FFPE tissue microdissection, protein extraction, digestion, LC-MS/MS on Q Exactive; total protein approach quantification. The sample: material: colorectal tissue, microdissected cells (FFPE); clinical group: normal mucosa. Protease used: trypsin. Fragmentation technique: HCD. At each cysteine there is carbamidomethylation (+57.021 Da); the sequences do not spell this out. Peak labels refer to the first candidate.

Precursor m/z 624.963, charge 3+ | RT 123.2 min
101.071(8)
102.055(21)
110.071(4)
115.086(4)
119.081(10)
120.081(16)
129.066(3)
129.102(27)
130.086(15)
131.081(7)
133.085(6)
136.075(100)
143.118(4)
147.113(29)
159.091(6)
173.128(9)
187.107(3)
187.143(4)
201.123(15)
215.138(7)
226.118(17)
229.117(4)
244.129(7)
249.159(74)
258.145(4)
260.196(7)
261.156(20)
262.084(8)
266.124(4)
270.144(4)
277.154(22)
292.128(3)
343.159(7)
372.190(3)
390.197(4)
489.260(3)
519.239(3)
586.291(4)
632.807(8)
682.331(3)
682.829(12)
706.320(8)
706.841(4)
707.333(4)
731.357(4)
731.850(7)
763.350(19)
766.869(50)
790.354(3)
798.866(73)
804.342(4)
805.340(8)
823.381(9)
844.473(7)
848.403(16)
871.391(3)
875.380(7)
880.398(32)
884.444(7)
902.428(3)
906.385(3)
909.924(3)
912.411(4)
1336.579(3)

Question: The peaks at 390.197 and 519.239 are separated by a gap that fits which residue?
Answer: The spacing of 129.042 matches glutamate (E), whose residue mass is 129.043.

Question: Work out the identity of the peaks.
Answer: y1 +K (147.11), y2 +N (261.16), y2²⁺ (131.08), y3 +E (390.20), y4 +E (519.24), y10²⁺ (632.81), y12²⁺ +NM[+15.9949] (763.35), y13²⁺ +A (798.87), y14²⁺ +Y (880.40), b2 +LY (277.15), y1-H2O (129.10), y1-NH3 (130.09), y2-NH3 (244.13), y3-H2O (372.19), y13-CH4SO²⁺ (766.87), y13-NH3²⁺ (790.35), y14-CH4SO²⁺ (848.40), y14-H2O²⁺ (871.39), a2 (249.16), int NM[+15.9949] (262.08), E immonium (102.06), F immonium (120.08), Y immonium (136.08)

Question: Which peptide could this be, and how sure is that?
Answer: LYANM[+15.9949]FERLAEEENK, 99%

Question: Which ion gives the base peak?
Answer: m/z 136.075 is assigned as Y immonium, that is, the immonium ion of tyrosine.

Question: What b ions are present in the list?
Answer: b2.

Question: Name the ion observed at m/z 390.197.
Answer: m/z 390.197 is assigned as y3, that is, the last 3 residues (ENK), charge 1+.